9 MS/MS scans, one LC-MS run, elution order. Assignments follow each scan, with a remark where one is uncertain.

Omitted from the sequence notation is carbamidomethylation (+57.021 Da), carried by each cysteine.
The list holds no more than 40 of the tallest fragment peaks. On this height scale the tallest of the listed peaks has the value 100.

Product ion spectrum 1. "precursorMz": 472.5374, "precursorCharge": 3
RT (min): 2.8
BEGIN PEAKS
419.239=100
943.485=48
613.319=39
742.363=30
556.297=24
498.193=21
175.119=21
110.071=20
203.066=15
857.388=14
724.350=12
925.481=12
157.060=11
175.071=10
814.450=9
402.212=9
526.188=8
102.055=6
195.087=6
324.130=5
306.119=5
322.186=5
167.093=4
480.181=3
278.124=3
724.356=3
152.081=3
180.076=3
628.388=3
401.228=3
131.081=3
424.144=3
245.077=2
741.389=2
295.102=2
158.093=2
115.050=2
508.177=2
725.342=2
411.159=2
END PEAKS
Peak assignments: -
First choice: not identified
Measured neutral mass: 1414.590 Da

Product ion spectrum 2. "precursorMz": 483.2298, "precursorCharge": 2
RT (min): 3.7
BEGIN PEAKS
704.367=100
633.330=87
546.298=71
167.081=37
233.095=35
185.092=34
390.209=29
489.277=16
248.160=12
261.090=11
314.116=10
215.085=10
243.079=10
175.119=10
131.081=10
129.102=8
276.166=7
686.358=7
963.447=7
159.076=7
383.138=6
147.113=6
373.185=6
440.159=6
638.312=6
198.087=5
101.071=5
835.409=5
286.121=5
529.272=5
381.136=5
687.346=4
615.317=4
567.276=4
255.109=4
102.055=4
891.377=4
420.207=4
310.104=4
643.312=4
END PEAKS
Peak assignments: -
First choice: none found
Measured neutral mass: 964.445 Da
Seems to contain ions of: EMASGVNTR, 2+, precursor 482.73. Ions: 175.119 is y1, 261.090 is b2, 276.166 is y2, 390.209 is y3, 489.277 is y4, 546.298 is y5, 633.330 is y6, 704.367 is y7, 835.409 is y8

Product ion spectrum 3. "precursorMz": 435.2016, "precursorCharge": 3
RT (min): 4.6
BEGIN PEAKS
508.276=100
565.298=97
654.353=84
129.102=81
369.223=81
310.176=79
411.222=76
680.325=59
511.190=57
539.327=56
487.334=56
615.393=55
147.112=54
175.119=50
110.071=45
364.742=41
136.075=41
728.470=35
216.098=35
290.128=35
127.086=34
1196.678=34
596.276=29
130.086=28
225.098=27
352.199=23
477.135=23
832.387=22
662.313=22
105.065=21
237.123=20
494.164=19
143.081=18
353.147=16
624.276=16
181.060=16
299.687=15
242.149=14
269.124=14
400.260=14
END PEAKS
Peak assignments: -
First choice: no peptide assigned
Measured neutral mass: 1302.583 Da

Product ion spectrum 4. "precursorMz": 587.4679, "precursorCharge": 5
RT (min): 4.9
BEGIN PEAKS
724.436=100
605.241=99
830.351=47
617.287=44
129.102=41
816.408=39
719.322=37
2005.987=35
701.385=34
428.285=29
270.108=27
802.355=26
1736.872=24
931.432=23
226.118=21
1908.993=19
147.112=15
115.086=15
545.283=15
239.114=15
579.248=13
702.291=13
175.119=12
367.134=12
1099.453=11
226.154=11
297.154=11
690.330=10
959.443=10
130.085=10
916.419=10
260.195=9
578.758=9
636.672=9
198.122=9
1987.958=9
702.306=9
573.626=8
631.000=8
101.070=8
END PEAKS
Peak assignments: -
First choice: not identified
Measured neutral mass: 2932.303 Da

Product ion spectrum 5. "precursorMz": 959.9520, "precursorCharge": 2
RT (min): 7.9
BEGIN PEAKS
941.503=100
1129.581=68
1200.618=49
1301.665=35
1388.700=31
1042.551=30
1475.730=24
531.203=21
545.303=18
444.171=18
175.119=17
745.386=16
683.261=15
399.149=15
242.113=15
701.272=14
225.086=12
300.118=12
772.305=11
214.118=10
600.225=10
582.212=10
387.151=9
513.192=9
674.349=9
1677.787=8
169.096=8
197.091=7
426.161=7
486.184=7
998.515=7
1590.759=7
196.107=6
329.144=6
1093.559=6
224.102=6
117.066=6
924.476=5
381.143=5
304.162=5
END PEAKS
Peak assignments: -
First choice: unassigned
Measured neutral mass: 1917.889 Da

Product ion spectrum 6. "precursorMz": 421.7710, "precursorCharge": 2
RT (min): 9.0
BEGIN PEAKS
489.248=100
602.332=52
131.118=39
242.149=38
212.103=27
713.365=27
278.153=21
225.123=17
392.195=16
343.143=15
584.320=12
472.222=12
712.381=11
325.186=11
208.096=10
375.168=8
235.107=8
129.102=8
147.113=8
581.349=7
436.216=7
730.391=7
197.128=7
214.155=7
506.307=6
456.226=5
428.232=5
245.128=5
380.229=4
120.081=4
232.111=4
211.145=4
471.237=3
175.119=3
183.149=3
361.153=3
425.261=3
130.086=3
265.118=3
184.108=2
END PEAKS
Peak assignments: -
First choice: no confident match
Measured neutral mass: 841.527 Da

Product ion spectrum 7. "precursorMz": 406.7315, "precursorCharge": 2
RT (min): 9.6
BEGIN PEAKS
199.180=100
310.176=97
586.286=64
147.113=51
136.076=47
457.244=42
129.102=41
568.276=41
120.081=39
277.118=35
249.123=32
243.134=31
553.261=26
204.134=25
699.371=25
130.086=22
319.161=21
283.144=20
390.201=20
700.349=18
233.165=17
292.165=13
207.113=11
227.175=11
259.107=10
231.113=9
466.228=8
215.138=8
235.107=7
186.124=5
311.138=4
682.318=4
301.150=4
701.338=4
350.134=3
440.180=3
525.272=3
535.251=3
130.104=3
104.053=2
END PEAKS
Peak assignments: -
First choice: unassigned
Measured neutral mass: 811.448 Da

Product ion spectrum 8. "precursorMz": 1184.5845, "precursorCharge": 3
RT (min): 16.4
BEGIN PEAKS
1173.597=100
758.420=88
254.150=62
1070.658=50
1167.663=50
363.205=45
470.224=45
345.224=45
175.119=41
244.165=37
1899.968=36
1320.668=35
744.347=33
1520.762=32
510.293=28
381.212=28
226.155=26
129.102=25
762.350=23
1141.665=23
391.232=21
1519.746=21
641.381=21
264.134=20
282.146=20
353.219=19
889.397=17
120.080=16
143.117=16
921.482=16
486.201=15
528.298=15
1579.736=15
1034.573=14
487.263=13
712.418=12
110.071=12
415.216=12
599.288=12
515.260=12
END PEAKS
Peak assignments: -
First choice: not identified
Measured neutral mass: 3550.732 Da

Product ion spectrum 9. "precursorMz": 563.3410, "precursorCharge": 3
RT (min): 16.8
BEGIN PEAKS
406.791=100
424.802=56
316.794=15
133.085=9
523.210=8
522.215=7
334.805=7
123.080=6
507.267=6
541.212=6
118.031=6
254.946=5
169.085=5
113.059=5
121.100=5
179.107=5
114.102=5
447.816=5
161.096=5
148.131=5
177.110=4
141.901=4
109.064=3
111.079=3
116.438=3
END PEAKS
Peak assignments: -
First choice: none found
Measured neutral mass: 1687.001 Da

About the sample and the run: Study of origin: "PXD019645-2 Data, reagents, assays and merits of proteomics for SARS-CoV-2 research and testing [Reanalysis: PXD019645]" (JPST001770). Cleavage enzyme: trypsin. Spectra were acquired on Orbitrap Fusion Lumos.